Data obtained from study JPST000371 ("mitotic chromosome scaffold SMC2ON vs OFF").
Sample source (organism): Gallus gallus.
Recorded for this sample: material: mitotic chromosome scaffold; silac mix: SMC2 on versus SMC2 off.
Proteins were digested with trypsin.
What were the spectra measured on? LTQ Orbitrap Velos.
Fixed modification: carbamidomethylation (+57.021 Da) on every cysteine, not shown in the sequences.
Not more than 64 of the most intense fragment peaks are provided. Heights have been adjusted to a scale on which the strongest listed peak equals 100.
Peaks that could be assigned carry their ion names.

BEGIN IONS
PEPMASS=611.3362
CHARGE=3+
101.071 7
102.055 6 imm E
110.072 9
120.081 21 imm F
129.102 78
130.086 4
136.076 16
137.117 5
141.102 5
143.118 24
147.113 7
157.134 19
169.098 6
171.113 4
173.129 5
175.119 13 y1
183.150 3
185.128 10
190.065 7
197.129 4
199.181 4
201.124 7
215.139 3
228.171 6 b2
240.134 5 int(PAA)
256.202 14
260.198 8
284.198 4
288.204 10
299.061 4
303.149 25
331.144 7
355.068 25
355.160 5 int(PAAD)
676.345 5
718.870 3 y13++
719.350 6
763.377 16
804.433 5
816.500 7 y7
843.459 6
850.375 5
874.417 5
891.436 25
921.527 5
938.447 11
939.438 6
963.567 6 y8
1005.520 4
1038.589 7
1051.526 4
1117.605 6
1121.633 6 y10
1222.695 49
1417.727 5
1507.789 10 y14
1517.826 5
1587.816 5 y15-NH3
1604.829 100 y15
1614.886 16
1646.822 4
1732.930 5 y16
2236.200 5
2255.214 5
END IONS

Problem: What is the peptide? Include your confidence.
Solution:
#1 VKPAADESAFSEALLKR (prob. 0.99)

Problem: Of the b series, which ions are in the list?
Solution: b2.

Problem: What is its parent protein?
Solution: Interleukin enhancer binding factor 2 (ILF2, A0A8V1A7Y0), residues 141 to 157.